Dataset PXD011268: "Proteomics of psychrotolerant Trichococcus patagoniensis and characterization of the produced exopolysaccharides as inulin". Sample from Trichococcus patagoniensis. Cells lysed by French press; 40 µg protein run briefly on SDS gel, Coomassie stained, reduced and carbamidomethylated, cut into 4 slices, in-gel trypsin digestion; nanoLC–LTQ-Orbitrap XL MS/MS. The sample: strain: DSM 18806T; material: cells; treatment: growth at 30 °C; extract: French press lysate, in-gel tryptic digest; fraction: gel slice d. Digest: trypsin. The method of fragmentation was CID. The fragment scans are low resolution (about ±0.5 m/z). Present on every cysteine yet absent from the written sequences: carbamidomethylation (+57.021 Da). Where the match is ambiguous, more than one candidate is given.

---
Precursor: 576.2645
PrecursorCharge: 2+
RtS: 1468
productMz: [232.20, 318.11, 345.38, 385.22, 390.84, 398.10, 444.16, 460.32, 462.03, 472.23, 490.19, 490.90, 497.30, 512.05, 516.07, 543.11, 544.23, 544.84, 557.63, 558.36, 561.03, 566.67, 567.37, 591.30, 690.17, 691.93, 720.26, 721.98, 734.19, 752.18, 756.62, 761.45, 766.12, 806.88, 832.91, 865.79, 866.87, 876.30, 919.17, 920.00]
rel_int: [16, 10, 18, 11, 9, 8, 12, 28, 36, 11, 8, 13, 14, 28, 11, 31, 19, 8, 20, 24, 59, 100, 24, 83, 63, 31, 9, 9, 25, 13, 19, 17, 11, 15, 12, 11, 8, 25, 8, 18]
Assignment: AGM[Oxidation]DAVMDLGR, 0.99
Mods: oxidation on M3 | Formula: C45H78N14O17S2 | Error: +2.9 ppm | Backbone bonds with an ion: 7 of 10 | From protein: Bifunctional protein PyrR (pyrR, A0A2T5IL20) | Species: Trichococcus patagoniensis | Observed mass: 1150.514 Da | Order taken from the database: A1-G2, D8-L9, G10-R11
Fragment ions: 232.20 [y2]; 460.32 [y4]; 591.30 [y5]; 690.17 [y6]; 761.45 [y7]; 876.30 [y8]; 512.05 [y9^2+]; 390.84 [b4]; 462.03 [b5]; 561.03 [b6]; 691.93 [b7]; 444.16 [b5-18]; 543.11 [b6-18]; 567.37 [precursor-18^2+]